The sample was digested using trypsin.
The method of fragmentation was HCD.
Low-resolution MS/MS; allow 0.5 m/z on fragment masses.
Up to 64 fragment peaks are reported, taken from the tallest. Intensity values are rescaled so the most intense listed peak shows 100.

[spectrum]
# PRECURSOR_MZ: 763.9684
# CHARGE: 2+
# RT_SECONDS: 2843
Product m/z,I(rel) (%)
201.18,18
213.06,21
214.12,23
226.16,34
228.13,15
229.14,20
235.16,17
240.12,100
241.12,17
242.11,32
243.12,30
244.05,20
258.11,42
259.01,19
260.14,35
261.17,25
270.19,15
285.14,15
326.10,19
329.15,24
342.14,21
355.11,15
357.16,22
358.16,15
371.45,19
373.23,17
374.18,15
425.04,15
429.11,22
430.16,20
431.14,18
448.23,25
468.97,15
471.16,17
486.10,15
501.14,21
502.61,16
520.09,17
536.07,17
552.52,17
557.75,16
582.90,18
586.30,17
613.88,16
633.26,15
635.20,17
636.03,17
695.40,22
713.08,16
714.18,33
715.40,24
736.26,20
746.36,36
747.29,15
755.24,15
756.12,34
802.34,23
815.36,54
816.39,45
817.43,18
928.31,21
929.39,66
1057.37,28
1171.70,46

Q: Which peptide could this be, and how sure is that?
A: ASVVNKLTGGVAGLLK, 99%

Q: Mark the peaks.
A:
b3-H2O: 240.12
y9: 815.36
b3: 258.11
y2: 260.14
y8: 714.18
y2-H2O: 242.11
a4: 329.15
b7-NH3: 695.40
b4: 357.16
y10: 928.31
y5: 501.14
b5: 471.16
y3: 373.23
y3-H2O: 355.11

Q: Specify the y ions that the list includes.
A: y2, y3, y5, y8, y9 and y10.

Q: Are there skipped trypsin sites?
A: Missed cleavages: 1; C-terminal to K6.

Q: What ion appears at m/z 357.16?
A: m/z 357.16 is labelled b4, which refers to the first 4 residues (ASVV), charge 1+.

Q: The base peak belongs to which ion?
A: The ion b3-H2O gives the peak at m/z 240.12; it corresponds to the first 3 residues (ASV), charge 1+ after loss of water.